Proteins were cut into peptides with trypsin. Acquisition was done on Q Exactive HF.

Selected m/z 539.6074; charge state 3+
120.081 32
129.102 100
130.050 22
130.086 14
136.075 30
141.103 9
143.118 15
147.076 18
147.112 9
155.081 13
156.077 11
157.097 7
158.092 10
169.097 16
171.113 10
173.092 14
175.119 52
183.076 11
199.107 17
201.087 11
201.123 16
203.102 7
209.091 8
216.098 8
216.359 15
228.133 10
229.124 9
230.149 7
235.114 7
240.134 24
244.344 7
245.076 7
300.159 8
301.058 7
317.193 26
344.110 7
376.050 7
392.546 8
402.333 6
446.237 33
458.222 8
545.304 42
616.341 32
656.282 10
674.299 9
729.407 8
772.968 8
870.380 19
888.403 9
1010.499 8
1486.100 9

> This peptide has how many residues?
Residue count: 15.

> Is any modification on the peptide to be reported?
No, none to report.

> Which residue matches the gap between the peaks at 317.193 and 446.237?
Delta = 129.044; match: glutamate (E) (residue mass 129.043).

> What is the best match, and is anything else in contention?
EATEKDVDIAVEAAR, 99%

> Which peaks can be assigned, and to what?
175.119,y1
317.193,y3
446.237,y4
545.304,y5
616.341,y6
201.087,b2
674.299,b6
158.092,y1-NH3
300.159,y6-NH3^2+
183.076,b2-H2O
870.380,b8-H2O
173.092,a2
458.222,int(KDVD)

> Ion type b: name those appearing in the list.
b2 and b6.

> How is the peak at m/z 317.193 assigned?
For m/z 317.193, the assignment is y3: the last 3 residues (AAR), charge 1+.

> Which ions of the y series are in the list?
y1, y3, y4, y5 and y6.